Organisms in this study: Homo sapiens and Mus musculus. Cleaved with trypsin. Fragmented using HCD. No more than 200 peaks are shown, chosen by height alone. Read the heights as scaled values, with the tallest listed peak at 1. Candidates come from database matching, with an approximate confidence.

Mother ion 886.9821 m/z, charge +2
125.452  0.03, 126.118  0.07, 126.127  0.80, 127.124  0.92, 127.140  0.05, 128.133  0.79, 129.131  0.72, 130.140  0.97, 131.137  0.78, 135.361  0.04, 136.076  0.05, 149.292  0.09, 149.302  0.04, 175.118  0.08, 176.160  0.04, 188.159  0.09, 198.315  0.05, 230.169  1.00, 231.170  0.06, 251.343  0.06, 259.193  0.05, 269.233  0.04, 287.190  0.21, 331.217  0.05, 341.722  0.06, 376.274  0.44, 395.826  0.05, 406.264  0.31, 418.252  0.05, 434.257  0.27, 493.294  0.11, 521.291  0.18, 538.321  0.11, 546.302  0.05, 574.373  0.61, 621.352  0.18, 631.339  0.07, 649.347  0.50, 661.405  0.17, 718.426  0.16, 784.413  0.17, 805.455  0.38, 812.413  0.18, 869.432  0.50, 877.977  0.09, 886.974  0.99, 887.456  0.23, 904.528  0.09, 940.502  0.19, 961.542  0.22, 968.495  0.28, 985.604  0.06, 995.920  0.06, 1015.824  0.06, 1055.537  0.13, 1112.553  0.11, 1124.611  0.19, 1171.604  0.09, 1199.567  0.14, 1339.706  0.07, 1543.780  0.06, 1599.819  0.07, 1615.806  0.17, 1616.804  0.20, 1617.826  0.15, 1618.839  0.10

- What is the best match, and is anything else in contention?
  #1 (tmt)-GFSQYGVSGSPTK(tmt) 0.99

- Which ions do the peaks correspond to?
  376.274 [y1] | 574.373 [y3] | 661.405 [y4] | 718.426 [y5] | 805.455 [y6] | 904.528 [y7] | 961.542 [y8] | 1124.611 [y9] | 1339.706 [y11] | 287.190 [b1] | 434.257 [b2] | 521.291 [b3] | 649.347 [b4] | 812.413 [b5] | 869.432 [b6] | 968.495 [b7] | 1055.537 [b8] | 1112.553 [b9] | 631.339 [b4-H2O] | 259.193 [a1] | 406.264 [a2] | 493.294 [a3] | 621.352 [a4] | 784.413 [a5] | 940.502 [a7] | 877.977 [prec-H2O^2] | 886.974 [prec^2] | 136.076 [imm(Y)] | 230.169 [cleaved tag] | 126.118 [reporter] | 126.127 [reporter] | 127.124 [reporter] | 128.133 [reporter] | 129.131 [reporter] | 130.140 [reporter] | 131.137 [reporter] | 231.170 [cleaved tag 13C]